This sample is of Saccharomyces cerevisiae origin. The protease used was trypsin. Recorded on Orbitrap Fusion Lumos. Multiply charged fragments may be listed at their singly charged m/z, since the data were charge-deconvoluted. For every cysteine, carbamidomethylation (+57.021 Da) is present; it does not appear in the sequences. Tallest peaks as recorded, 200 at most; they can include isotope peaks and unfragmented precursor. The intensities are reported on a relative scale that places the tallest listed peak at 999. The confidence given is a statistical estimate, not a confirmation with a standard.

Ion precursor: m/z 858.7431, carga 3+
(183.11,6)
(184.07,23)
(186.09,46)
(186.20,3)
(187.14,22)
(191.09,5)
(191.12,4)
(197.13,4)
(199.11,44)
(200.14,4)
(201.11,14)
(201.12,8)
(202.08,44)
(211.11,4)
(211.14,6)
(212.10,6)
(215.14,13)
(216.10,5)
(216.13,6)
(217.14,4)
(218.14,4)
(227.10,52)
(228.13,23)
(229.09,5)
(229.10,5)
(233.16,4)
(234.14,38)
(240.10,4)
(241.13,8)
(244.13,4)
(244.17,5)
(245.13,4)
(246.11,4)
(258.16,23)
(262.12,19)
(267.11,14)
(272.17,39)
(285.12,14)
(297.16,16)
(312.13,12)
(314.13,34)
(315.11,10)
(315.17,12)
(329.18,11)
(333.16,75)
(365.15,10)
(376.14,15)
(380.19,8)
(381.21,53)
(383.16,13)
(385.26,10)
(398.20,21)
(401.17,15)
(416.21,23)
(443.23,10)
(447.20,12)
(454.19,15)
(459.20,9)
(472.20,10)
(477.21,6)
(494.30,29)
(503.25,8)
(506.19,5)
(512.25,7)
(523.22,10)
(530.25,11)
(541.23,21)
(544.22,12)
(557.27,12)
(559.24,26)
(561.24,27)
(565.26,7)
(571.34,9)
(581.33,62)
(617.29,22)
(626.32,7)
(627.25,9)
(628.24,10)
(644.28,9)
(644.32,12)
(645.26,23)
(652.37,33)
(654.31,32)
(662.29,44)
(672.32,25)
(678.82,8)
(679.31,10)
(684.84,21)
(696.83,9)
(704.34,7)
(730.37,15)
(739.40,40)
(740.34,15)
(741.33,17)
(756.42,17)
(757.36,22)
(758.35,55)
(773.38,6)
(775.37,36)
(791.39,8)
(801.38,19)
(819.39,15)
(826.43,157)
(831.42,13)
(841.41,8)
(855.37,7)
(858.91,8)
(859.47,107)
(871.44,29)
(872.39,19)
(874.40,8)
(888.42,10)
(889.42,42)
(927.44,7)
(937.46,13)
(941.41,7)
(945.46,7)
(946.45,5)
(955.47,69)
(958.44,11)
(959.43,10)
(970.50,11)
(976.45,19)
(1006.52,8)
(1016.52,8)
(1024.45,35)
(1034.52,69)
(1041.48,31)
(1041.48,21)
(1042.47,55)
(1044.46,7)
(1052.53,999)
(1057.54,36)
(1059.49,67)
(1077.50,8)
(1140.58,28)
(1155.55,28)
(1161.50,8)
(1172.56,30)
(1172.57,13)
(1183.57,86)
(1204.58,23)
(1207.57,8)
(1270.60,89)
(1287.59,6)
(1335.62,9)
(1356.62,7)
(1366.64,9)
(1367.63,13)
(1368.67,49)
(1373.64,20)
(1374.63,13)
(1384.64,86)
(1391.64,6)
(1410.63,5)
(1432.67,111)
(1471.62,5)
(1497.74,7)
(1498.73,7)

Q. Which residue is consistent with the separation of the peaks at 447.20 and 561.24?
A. Here the gap is 114.04, a match for asparagine (N) with its residue mass of 114.04.

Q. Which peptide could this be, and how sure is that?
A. NAFNNTINSTINSMPESSASLFSK (prob. 0.99)

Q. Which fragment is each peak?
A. 183.11 SL-H2O internal | 184.07 NS-H2O internal | 186.09 b2 | 187.14 TI-CO internal | 197.13 TI-H2O internal | 199.11 PE-CO internal | 200.14 IN-CO internal | 201.11 MP-CO internal | 201.12 SL internal | 202.08 NS internal | 215.14 TI internal | 216.10 NT internal | 216.13 y2-H2O | 227.10 PE internal | 228.13 IN internal | 229.09 NN internal | 229.10 MP internal | 234.14 y2 | 246.11 SSA internal | 262.12 FN internal | 297.16 INS-H2O internal | 314.13 PES internal | 315.17 INS internal | 329.18 NTI internal | 333.16 b3 | 381.21 y3 | 401.17 PESS internal | 416.21 TINS internal | 443.23 NNTI internal | 447.20 b4 | 472.20 PESSA internal | 477.21 FNNT internal | 494.30 y4 | 544.22 b5-NH3 | 559.24 PESSAS internal | 561.24 b5 | 581.33 y5 | 644.28 b6-H2O | 645.26 b6-NH3 | 652.37 y6 | 662.29 b6 | 739.40 y7 | 757.36 b7-H2O | 758.35 b7-NH3 | 775.37 b7 | 826.43 y8 | 872.39 b8-NH3 | 889.42 b8 | 937.46 y9-H2O | 955.47 y9 | 958.44 b9-H2O | 959.43 b9-NH3 | 976.45 b9 | 1034.52 y10-H2O | 1052.53 y10 | 1059.49 b10-H2O | 1077.50 b10 | 1172.57 b11-H2O | 1183.57 y11 | 1270.60 y12 | 1287.59 b12-NH3 | 1366.64 y13-H2O | 1367.63 y13-NH3 | 1373.64 b13-H2O | 1384.64 y13 | 1497.74 y14

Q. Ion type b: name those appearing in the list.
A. b2, b3, b4, b5, b6, b7, b8, b9 and b10.

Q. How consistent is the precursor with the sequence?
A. That is an error of +0.3 ppm, since the calculated m/z is 858.7429.

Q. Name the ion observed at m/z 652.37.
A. The peak at m/z 652.37 comes from y6, that is, the last 6 residues (ASLFSK), charge 1+.

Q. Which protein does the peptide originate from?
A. PX domain-containing protein LEC1 (LEC1, Q06839), residues 253 to 276.